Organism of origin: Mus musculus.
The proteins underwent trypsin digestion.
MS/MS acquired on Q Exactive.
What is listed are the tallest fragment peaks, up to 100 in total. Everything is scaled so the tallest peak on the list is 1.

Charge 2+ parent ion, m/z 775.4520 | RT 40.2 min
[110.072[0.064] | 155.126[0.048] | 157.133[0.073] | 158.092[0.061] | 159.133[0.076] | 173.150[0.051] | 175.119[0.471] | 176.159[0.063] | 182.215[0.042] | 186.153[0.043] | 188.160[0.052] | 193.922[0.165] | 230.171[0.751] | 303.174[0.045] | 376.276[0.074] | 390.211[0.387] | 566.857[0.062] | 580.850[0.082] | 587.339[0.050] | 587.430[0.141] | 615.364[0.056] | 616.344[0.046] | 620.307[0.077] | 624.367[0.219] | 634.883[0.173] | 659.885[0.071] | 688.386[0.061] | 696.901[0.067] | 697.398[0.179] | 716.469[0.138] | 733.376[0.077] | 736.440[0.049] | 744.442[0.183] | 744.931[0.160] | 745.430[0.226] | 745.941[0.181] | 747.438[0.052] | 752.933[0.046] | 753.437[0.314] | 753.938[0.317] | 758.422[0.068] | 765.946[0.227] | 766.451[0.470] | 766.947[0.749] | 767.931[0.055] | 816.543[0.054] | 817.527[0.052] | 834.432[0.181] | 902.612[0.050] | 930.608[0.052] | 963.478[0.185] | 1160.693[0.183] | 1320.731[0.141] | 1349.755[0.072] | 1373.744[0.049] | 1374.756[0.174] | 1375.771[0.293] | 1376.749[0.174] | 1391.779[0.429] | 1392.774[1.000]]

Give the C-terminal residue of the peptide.
R = arginine.

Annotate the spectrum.
175.119 → y1
303.174 → y3
390.211 → y4
620.307 → y6
733.376 → y7
834.432 → y8
963.478 → y9
587.430 → b1
716.469 → b2
817.527 → b3
930.608 → b4
1160.693 → b6
580.850 → b6 2+
624.367 → b7 2+
659.885 → b8 2+
1375.771 → b9
688.386 → b9 2+
158.092 → y1-NH3
615.364 → b7-H2O 2+
902.612 → a4
766.451 → parent-H2O 2+
766.947 → parent-NH3 2+
230.171 → intact tag

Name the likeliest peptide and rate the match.
[TMT6plex]-K[TMT6plex]ETITESAGR (prob. 99%)

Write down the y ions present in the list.
y1, y3, y4, y6, y7, y8 and y9.

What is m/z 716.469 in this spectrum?
m/z 716.469, ion b2, the first 2 residues (KE), charge 1+.